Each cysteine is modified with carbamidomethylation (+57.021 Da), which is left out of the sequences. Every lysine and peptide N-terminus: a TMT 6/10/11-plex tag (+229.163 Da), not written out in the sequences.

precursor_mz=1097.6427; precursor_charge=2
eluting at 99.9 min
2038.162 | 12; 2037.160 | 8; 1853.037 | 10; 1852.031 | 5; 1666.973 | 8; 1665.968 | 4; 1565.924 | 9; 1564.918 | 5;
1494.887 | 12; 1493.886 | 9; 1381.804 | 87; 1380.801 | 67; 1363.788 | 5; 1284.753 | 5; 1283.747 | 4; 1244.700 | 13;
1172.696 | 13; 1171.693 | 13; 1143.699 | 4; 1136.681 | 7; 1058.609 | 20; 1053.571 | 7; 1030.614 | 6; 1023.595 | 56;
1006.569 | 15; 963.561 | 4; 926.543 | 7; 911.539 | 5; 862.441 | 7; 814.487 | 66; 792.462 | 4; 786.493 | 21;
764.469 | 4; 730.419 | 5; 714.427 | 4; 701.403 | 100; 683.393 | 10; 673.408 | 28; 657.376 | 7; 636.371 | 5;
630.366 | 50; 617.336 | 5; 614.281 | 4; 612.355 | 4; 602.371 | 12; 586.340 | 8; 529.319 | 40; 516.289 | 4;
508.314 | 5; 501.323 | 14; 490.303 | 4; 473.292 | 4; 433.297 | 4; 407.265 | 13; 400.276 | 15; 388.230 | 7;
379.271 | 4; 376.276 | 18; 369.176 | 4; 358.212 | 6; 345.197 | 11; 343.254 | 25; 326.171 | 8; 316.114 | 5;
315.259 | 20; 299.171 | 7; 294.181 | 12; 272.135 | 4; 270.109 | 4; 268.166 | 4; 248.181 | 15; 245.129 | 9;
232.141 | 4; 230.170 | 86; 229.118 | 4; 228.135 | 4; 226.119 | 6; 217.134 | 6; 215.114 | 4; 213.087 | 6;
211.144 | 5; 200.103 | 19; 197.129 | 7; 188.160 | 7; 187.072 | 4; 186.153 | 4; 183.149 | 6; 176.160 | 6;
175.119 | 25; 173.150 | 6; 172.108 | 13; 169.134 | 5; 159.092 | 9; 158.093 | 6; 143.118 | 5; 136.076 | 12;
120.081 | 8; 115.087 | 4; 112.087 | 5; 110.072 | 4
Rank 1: LGETALPFLPPVLTQGVGR
Certainty: secure
Error: -0.7 ppm
Intensity explained: 78%
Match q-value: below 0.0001
Neutral mass: 2193.271 Da
Stretches of unproven order: P11-V12, G16-V17
Fragment matches: [(112.09, "R-17 immonium"), (120.08, "F immonium"), (158.09, "y1-17"), (169.13, "internal PV-28"), (175.12, "y1"), (183.15, "internal LP-28"), (187.07, "internal GE"), (197.13, "internal PV"), (211.14, "internal LP"), (215.11, "y2-17"), (217.13, "internal PF-28"), (230.17, "intact tag"), (232.14, "y2"), (245.13, "internal PF"), (294.18, "internal PPV"), (315.26, "a1"), (343.25, "b1"), (358.21, "internal LPF"), (388.23, "y4"), (400.28, "b2"), (407.27, "internal LPPV"), (501.32, "a3"), (508.31, "internal PPVLT"), (516.29, "y5"), (529.32, "b3"), (602.37, "a4"), (612.36, "b4-18"), (617.34, "y6"), (630.37, "b4"), (636.37, "internal PPVLTQ"), (673.41, "a5"), (683.39, "b5-18"), (701.40, "b5"), (730.42, "y7"), (786.49, "a6"), (814.49, "b6"), (911.54, "b7"), (926.54, "y9"), (1006.57, "y10-17"), (1023.60, "y10"), (1030.61, "a8"), (1058.61, "b8"), (1136.68, "y11"), (1143.70, "a9"), (1171.69, "b9"), (1172.70, "b9+i"), (1283.75, "y12"), (1284.75, "y12+i"), (1380.80, "y13"), (1381.80, "y13+i"), (1493.89, "y14"), (1494.89, "y14+i"), (1564.92, "y15"), (1565.92, "y15+i"), (1665.97, "y16"), (1666.97, "y16+i"), (1852.03, "y18"), (1853.04, "y18+i")]

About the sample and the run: The analysed material came from Synechococcus elongatus PCC 7942 = FACHB-805. Experimental condition: strain: PCC 7942. Peptides were produced with trypsin as the protease. MS used: Q Exactive HF.